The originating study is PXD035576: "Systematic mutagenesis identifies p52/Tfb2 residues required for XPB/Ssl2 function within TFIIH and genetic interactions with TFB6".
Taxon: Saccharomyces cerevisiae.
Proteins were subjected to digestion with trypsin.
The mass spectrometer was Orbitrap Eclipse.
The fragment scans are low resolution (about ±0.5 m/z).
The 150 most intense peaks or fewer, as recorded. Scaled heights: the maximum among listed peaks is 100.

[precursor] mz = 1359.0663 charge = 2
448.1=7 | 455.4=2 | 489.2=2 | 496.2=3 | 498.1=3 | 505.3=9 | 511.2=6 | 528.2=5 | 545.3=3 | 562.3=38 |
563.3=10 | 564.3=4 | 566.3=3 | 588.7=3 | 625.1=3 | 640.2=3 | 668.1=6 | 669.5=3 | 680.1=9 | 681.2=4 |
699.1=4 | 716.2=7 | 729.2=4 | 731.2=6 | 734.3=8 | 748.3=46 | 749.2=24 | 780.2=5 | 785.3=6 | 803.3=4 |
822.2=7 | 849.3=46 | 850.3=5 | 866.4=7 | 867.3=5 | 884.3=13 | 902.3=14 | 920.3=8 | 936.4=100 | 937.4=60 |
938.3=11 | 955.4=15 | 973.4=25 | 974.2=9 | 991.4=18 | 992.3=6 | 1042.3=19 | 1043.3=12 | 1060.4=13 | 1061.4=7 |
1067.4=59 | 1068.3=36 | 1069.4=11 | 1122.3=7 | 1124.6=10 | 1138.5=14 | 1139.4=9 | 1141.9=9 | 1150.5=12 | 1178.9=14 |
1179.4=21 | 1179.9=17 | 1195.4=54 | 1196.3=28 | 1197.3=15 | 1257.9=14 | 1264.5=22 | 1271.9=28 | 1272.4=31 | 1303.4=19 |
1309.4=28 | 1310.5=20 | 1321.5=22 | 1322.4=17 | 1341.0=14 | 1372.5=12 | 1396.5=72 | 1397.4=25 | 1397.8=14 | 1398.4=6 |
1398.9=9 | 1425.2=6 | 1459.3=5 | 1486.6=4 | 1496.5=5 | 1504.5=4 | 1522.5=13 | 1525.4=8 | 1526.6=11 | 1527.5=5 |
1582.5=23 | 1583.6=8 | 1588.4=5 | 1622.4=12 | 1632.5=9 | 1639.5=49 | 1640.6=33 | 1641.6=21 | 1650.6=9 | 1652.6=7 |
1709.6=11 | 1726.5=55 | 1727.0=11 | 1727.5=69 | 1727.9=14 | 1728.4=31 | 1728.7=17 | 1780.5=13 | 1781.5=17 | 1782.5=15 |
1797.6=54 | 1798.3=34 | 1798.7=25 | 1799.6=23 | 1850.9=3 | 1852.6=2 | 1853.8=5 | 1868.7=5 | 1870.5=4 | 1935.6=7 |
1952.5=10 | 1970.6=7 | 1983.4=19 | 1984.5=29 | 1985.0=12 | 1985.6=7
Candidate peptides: {"SSWGGASTWASGGESNGAMSTWGGTGDR": "99%"}
Monoisotopic mass: 2716.1208 Da
Precursor error: -1.0 ppm
Explained intensity: 61%
Backbone bonds with an ion: 20 of 27
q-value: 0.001
Protein match: Transcription elongation factor SPT5 (SPT5, P27692)
Neutral mass: 2716.118 Da
Order taken from the database: G5-T8, T25-R28
Peak assignments: y(9) (936.4), y(14) (1396.5), y(9) isotope (937.4), y(10) (1067.4), y(18) (1726.5), y(12) (1195.4), y(19) (1797.6), y(17) (1639.5), y(7) (748.3), y(8) (849.3), y(6) (562.3), y(10) isotope (1068.3), y(17) isotope (1640.6), y(26)++ (1272.4), y(13) (1309.4), y(12) isotope (1196.3), y(14) isotope (1397.4), b(10)-H2O (973.4), y(7) isotope (749.2), y(16) (1582.5), b(14) (1321.5), y(13) isotope (1310.5), b(14)-H2O (1303.4), b(10) (991.4), b(14) isotope (1322.4), b(19) (1781.5), b(19) isotope (1782.5), y(25)++ (1178.9), y(11) (1138.5), b(9)-H2O (902.3), b(16) (1522.5), b(11)-H2O (1060.4), y(24)++ (1150.5), y(18)-NH3 (1709.6), y(6) isotope (563.3), b(21)-NH3 (1952.5), y(11) isotope (1139.4), b(10)-H2O isotope (974.2), y(5) (505.3), b(18)-H2O (1632.5), b(18) (1650.6), y(16) isotope (1583.6), y(15) (1525.4), b(8) (734.3), b(9) (920.3), y(4) (448.1), b(11)-H2O isotope (1061.4), b(8)-H2O (716.2), y(7)-NH3 (731.2), y(8) isotope (850.3), b(20) (1868.7), b(6)-H2O (528.2), b(16)-H2O (1504.5)